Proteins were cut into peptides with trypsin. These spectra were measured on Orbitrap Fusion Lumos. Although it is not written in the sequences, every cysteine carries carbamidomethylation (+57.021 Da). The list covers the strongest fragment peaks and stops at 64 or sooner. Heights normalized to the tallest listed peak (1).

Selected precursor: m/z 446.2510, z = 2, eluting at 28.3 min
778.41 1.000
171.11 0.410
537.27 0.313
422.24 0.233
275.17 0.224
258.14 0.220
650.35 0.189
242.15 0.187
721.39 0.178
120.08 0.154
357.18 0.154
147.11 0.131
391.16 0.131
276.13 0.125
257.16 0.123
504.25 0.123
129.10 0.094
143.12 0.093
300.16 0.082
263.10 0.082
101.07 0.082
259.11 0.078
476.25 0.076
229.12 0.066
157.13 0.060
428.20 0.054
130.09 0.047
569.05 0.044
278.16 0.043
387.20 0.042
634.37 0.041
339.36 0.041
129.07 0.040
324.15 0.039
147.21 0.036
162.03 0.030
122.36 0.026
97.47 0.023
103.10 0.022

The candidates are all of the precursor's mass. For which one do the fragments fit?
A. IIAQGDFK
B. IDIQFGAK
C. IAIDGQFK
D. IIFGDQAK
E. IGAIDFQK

Choose E, IGAIDFQK. Ion types: b and y; matched: 2 for A, 5 for B, 3 for C, 2 for D and 9 for E.

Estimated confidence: very high
Identified fragments:
m/z 147.11: y1
m/z 275.17: y2
m/z 422.24: y3
m/z 537.27: y4
m/z 650.35: y5
m/z 721.39: y6
m/z 778.41: y7
m/z 171.11: b2
m/z 242.15: b3
m/z 129.10: y1-H2O
m/z 130.09: y1-NH3
m/z 257.16: y2-H2O
m/z 258.14: y2-NH3
m/z 143.12: a2
m/z 129.07: GA internal
m/z 229.12: ID internal
m/z 263.10: DF internal
m/z 276.13: FQ internal
m/z 300.16: AID internal
m/z 357.18: GAID internal
m/z 391.16: DFQ internal
m/z 504.25: IDFQ internal
m/z 101.07: Imm-Q
m/z 120.08: Imm-F